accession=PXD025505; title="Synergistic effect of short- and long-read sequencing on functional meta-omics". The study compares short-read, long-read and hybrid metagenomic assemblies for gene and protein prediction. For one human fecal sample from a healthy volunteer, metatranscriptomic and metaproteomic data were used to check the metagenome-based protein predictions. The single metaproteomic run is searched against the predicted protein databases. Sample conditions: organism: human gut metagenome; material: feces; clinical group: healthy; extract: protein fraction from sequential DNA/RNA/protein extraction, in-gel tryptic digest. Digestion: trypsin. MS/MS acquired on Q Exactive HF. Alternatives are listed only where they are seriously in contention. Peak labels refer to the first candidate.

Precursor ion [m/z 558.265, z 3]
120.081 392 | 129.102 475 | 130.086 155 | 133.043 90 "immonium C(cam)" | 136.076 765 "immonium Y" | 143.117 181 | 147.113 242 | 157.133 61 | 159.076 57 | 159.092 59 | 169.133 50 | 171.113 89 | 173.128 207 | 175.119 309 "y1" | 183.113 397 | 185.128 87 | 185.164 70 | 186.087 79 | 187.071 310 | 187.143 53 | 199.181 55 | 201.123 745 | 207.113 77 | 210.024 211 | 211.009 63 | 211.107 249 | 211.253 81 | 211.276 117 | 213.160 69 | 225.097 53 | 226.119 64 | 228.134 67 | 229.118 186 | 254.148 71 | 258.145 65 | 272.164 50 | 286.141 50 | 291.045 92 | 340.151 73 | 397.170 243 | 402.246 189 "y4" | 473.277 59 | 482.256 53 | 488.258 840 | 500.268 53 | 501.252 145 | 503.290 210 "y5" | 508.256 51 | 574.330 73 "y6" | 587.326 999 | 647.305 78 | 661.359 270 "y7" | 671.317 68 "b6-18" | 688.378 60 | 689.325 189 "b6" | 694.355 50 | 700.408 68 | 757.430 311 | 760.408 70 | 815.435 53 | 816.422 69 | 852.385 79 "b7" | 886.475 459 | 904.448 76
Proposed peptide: KGC(cam)LETYC(cam)SATGVAR (0.99)
Explained intensity: 20%
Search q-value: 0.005
Observed mass: 1671.773 Da
Order not shown by the fragments: K1-T6, G12-A14